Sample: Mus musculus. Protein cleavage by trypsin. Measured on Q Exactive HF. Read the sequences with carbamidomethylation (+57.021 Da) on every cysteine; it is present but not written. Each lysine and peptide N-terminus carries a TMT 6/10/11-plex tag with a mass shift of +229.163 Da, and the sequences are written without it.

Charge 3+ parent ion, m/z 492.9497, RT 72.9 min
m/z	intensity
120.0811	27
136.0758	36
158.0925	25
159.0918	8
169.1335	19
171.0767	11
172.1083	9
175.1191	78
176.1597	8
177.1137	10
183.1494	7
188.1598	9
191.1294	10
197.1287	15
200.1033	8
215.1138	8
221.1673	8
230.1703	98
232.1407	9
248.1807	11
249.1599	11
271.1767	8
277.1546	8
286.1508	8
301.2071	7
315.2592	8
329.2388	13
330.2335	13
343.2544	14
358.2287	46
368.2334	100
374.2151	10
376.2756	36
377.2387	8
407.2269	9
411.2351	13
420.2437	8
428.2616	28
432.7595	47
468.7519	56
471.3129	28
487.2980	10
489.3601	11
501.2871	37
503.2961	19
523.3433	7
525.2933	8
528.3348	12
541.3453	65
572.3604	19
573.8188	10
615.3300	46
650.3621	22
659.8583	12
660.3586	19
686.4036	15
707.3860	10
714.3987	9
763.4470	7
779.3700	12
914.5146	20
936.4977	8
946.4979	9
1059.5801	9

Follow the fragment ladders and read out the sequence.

Given a precursor m/z of 492.9497 and a charge of 3+, the neutral mass equals 1475.827 Da.

From a start of water plus a proton (19.018), the y ions read from the C-terminal end:
y1 175.1191: +156.1013 = R
y3 374.2151: +199.0960 = a mass that would fit A + Q
y4 487.2980: +113.0829 = L/I
y5 650.3621: +163.0641 = Y
y6 763.4470: +113.0849 = L/I
Subtract the last y ion from the whole peptide (MH+): 713.39 = an unassigned stretch

b series, reading in from the N-terminus, initial value a proton (1.007):
b1 329.2388: +328.2315 = V with the terminal +229.16
b3 501.2871: +172.0483 = a mass that would fit D + G
b4 615.3300: +114.0429 = N
b5 714.3987: +99.0687 = V

These singly charged ions give only part of the sequence: V<172.0483>NVLYL<199.0960>R. I and L are not distinguished.

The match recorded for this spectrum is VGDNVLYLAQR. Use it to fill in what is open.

GD accounts for the 172.0483 gap (calc. 172.048).
AQ accounts for the 199.0960 gap (calc. 199.096).
The peptide's calculated mass is 1475.830 Da.

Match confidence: 99%
Explained peaks:
| m/z | ion |
|---|---|
| 230.17 | cleaved tag |
| 175.12 | y1 |
| 615.33 | b4 |
| 501.29 | b3 |
| 136.08 | immonium Y |
| 158.09 | y1-NH3 |
| 650.36 | y5 |
| 686.40 | a5 |
| 329.24 | b1 |
| 374.22 | y3 |
| 487.30 | y4 |
| 714.40 | b5 |
| 286.15 | y2-NH3 |
| 763.45 | y6 |